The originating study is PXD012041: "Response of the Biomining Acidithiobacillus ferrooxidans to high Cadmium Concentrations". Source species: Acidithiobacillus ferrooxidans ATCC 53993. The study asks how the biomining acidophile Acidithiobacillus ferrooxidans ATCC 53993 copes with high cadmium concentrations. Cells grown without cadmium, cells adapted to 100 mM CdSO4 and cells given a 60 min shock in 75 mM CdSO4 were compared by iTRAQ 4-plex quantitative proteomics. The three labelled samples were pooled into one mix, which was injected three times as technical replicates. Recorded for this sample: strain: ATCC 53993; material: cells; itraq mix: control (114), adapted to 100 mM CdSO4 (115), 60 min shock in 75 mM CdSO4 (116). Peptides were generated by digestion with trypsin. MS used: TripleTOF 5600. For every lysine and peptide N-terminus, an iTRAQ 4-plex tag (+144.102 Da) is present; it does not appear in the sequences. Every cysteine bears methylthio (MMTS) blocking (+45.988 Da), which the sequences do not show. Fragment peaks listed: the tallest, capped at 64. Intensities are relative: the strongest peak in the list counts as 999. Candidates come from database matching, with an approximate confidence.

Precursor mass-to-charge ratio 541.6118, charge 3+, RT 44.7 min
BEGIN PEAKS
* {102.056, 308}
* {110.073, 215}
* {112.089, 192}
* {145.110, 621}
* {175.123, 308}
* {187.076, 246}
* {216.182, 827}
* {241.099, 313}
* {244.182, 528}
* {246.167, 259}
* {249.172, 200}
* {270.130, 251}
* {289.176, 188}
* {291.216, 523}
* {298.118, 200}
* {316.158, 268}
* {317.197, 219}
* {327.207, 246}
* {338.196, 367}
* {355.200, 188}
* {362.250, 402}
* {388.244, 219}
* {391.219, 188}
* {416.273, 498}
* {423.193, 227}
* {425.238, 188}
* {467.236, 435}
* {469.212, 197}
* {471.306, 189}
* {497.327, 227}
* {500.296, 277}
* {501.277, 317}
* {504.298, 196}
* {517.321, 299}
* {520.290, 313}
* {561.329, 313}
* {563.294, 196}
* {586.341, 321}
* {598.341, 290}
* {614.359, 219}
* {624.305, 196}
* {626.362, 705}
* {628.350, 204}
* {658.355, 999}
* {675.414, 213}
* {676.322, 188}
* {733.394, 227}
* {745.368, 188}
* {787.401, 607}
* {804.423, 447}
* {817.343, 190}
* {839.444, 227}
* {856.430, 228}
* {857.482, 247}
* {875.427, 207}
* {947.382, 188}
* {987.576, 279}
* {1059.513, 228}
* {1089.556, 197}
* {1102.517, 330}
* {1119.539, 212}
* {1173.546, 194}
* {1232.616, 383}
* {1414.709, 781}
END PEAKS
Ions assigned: y4 517.32 | y6^2 338.20 | y7 804.42 | y8^2 467.24 | y10 1119.54 | y11 1232.62 | b1 244.18 | b2 391.22 | b3 504.30 | b4 561.33 | y4-NH3 500.30 | y6-NH3 658.36 | y7-NH3 787.40 | y10-NH3 1102.52 | b5-CH4SO 626.36 | a1 216.18 | Imm-E 102.06 | whole tag 145.11
Match: VM[+15.9949]LGEEEGTSVRR
Est. probability: 99%
Molecular formula: C63[13C]3H115N20[15N]O24S; Theoretical neutral mass: 1621.8216 Da; Share of listed intensity explained: 41%; Cleavages seen: 8 of 12; From protein: Uridylate kinase (pyrH, A0A2W1K4Z5); Taxon: Acidithiobacillus ferrooxidans